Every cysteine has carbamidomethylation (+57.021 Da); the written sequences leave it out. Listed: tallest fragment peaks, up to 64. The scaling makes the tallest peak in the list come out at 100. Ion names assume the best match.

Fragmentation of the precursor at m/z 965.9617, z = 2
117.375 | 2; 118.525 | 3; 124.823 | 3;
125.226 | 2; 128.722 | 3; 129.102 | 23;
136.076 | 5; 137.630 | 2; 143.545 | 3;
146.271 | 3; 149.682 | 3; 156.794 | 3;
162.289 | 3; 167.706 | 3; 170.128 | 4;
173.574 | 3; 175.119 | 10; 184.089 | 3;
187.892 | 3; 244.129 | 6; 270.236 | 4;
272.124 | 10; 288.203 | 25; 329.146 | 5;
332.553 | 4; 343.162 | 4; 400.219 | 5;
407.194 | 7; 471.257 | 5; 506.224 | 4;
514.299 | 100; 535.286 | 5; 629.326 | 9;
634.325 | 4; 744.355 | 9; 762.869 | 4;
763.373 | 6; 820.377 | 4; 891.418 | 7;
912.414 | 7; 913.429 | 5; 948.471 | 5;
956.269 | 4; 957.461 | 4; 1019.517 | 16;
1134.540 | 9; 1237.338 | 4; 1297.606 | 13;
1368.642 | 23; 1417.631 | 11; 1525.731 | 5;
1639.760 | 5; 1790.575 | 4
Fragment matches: 175.119 [y1 +R]; 288.203 [y2 +L]; 514.299 [y4 +PE]; 629.326 [y5 +D]; 744.355 [y6 +D]; 891.418 [y7 +F]; 1019.517 [y8 +K]; 1134.540 [y9 +D]; 1297.606 [y10 +Y]; 1368.642 [y11 +A]; 762.869 [y13²⁺ +GV]; 1639.760 [y14 +D]; 820.377 [y14²⁺]; 407.194 [b3 +YKD]; 634.325 [b6 +GVA]; 912.414 [b8 +YD]; 1417.631 [b12]; 400.219 [y3-NH3]; 244.129 [int KD]; 272.124 [int DGV]; 343.162 [int DGVA]; 506.224 [int DKFD]; 136.076 [Y immonium]; 763.373 [y13²⁺ M+1]
Best match: YKDGVAYDKFDDPELR, probability 98%
Elemental formula: C87H127N21O29 | Theoretical neutral mass: 1929.9109 Da | Precursor error: -1.0 ppm | Explained intensity: 72% | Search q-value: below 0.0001 | Source protein: Lysine--tRNA ligase (lysS, A0A2D3L5L2) | Taxon: Prevotella intermedia

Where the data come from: Derived from Prevotella intermedia ATCC 25611 = DSM 20706. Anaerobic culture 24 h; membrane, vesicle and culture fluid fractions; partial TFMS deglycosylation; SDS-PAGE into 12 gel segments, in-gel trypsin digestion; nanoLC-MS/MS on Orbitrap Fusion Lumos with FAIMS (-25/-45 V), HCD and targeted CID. Sample conditions: strain: ATCC 25611; medium: brain-heart infusion and tryptic soy broth with hemin, vitamin K and cysteine; time: 24 h growth. The digestion used trypsin. The spectra were recorded on Orbitrap Fusion Lumos.